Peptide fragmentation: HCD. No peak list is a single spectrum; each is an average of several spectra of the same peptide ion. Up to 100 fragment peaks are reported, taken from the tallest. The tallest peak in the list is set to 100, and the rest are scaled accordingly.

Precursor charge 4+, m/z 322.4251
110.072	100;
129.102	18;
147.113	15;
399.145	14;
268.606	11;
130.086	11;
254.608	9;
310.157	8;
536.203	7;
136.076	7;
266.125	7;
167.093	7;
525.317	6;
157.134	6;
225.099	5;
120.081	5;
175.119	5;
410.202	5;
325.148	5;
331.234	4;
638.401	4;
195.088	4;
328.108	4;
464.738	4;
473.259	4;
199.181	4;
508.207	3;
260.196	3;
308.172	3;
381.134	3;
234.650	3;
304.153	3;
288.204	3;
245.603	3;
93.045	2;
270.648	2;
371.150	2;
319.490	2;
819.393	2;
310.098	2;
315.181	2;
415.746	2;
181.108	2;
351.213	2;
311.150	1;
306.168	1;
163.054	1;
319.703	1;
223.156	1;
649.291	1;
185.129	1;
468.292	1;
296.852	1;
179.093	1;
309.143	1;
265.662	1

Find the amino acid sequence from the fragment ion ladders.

With a charge of 4+, the precursor at m/z 322.4251 amounts to 1285.671 Da as a neutral molecule.

Here is the y series, read from the C-terminus and starting from water plus a proton (19.018):
y1 147.113: +128.095 = K
y2 260.196: +113.083 = L/I
y3 331.234: +71.038 = A
y4 468.292: +137.058 = H
y5 525.317: +57.025 = G
y6 638.401: +113.084 = L/I
Remaining mass between the last y ion and MH+: 648.28 = residues not identified by this step

Stepping through the b ions from the N-terminus, beginning from a proton (1.007):
b2 225.099: +224.092 = a mass that would fit H + S
b3 328.108: +103.009 = C
b4 399.145: +71.037 = A
b5 536.203: +137.058 = H
b6 649.291: +113.088 = L/I
b8 819.393: +170.102 = a mass that would fit A + V, or G + L/I

What the steps support is <gap 224.092>CAHLLGHALK; they leave the rest open. Mass does not tell L from I, so L stands for either.

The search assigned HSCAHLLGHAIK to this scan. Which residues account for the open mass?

224.092 Da is HS, whose residues add up to 224.091.
The whole peptide comes to 1285.671 Da, against 1285.671 measured.

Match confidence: 0.99
Ions assigned: immonium H = 110.072, y1-H2O = 129.102, y1-NH3 = 130.086, y1 = 147.113, AI-CO internal = 157.134, GH-CO internal = 167.093, AI internal = 185.129, GH internal = 195.088, b2 = 225.099, y4^2 = 234.650, y2 = 260.196, GHA internal = 266.125, b5^2 = 268.606, y8^3 = 296.852, LGH internal = 308.172, b3-H2O = 310.098, b9^3 = 319.490, y6^2 = 319.703, b6^2 = 325.148, b3 = 328.108, y3 = 331.234, a4 = 371.150, b4-H2O = 381.134, b4 = 399.145, b8^2 = 410.202, y4 = 468.292, a5 = 508.207, y5 = 525.317, b5 = 536.203, y6 = 638.401, b6 = 649.291, b8 = 819.393